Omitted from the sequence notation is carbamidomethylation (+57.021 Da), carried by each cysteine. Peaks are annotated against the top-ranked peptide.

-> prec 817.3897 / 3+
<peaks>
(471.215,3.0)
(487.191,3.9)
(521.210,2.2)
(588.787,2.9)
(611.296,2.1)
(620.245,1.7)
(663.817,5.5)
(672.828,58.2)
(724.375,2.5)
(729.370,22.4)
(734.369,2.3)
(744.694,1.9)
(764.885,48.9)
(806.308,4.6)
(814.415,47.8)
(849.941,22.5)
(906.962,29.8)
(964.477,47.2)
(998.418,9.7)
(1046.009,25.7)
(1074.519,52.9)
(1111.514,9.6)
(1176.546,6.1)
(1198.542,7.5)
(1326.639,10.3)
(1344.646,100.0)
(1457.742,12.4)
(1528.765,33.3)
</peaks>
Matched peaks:
y(6)	734.369
y(11)	1176.546
y(11)^2	588.787
y(13)	1344.646
y(13)^2	672.828
y(14)	1457.742
y(14)^2	729.370
y(15)	1528.765
y(15)^2	764.885
y(16)^2	814.415
y(17)^2	849.941
y(18)^2	906.962
y(19)^2	964.477
y(20)^2	1046.009
y(21)^2	1074.519
y(13)-18	1326.639
y(13)-18^2	663.817
b(9)-17	806.308
Peptide: GGSTGYDNAVALPAGGRGDEEELSK (0.90)
Modifications: none; Formula: C101H160N30O41; Precursor error: +4.7 ppm; Observed mass: 2449.147 Da; Order not shown by the fragments: G1-T4, P13-A14, G15-D19, E20-K25

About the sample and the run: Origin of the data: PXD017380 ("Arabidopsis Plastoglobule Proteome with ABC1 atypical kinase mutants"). The sample material stems from Arabidopsis thaliana. Sample details: strain: Col-0; time: 2.5 weeks growth; medium: soil, 16 hour photoperiod. Proteolysis: trypsin. Spectra were acquired on Q Exactive.